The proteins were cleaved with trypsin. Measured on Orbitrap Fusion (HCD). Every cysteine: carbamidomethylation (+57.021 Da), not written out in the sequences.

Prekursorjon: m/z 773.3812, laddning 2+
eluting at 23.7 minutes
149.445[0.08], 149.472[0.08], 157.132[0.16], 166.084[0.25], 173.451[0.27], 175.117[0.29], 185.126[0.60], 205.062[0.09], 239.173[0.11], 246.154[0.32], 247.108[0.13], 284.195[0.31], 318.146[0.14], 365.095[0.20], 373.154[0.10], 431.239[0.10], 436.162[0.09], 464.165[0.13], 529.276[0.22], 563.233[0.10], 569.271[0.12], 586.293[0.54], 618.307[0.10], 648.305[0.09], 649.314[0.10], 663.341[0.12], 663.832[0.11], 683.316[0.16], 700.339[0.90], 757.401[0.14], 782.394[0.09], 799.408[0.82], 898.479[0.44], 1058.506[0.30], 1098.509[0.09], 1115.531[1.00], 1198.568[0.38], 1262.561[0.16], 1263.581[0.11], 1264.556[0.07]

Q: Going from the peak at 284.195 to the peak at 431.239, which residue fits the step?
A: The gap comes to 147.044. The residue that fits is methionine (M) with oxidation, residue mass 147.035.

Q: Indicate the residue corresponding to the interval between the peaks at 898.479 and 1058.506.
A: A gap of 160.027 fits cysteine (C) with carbamidomethylation, residue mass 160.031.

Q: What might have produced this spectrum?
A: IAVM[+15.9949]GCVVNGPGEAR
Probability correct: 99%
Next best: none in contention

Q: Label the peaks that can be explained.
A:
1115.53,y11+
700.34,y7+
799.41,y8+
185.13,b2+
586.29,y6+
898.48,y9+
1198.57,y12-CH4SO+
246.15,y2+
284.20,b3+
1058.51,y10+
175.12,y1+
529.28,y5+
365.10,internal M[+15.9949]GC
683.32,y7-NH3+
1262.56,y12+
157.13,a2+
318.15,internal AVM[+15.9949]
464.17,internal VM[+15.9949]GC
569.27,y6-NH3+
431.24,b4+
782.39,y8-NH3+
1098.51,y11-NH3+

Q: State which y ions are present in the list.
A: y1, y2, y5, y6, y7, y8, y9, y10, y11 and y12.